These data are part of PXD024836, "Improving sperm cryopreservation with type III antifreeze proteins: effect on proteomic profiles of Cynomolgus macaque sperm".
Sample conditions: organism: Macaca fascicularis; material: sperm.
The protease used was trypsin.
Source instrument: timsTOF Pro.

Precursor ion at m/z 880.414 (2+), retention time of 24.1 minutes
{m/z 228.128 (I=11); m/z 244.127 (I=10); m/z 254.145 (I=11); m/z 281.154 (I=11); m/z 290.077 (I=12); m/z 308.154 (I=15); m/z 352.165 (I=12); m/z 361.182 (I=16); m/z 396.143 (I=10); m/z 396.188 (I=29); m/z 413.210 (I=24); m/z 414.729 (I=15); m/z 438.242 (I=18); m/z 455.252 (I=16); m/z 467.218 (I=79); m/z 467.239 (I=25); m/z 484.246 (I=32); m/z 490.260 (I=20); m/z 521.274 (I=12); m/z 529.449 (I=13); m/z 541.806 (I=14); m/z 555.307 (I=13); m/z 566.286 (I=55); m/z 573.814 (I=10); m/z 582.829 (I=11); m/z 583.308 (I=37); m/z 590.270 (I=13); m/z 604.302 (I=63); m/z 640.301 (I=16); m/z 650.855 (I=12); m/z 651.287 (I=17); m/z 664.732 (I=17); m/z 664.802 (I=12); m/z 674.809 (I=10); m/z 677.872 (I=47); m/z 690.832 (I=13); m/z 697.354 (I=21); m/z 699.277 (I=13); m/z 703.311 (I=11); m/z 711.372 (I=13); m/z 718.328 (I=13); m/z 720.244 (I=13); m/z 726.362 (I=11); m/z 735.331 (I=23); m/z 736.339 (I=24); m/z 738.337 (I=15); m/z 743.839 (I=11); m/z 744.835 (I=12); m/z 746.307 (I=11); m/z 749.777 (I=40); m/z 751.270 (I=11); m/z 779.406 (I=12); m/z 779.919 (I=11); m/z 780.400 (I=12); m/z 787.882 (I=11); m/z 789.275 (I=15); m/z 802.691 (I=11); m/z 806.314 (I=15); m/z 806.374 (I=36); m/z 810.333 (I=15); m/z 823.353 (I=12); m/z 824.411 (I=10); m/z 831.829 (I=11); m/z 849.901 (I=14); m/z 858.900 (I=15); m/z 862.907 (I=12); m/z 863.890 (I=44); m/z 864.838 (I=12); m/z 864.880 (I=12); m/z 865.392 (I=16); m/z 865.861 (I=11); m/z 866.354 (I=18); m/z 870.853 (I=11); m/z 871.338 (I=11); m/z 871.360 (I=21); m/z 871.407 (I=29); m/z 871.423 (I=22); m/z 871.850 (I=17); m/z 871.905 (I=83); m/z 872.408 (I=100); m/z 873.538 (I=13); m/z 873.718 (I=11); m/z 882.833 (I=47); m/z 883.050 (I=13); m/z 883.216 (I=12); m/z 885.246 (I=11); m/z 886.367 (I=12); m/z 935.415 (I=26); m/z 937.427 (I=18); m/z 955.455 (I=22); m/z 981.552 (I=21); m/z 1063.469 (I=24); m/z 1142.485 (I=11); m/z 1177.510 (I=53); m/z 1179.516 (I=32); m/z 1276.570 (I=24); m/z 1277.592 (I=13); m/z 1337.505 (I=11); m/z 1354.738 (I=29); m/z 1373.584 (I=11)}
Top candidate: QGINAVNQEAMNNTQK
Conf.: confident, 99%
Also possible: none
PTMs: none | Elemental formula: C70H118N24O27S | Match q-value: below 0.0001 | Measured neutral mass: 1758.813 Da
Labelled peaks: 872.41 p-NH3 2+ isotope; 871.91 p-NH3 2+; 467.22 b5-NH3; 604.30 y5; 566.29 b6-NH3; 1177.51 y10; 583.31 b6; 806.37 y7; 484.25 b5; 871.41 p-H2O 2+; 396.19 b4-NH3; 935.42 y8; 1276.57 y11; 413.21 b4; 1063.47 y9; 735.33 y6; 697.35 b7; 490.26 y4; 937.43 b9-NH3; 281.15 b3-H2O; 787.88 y14 2+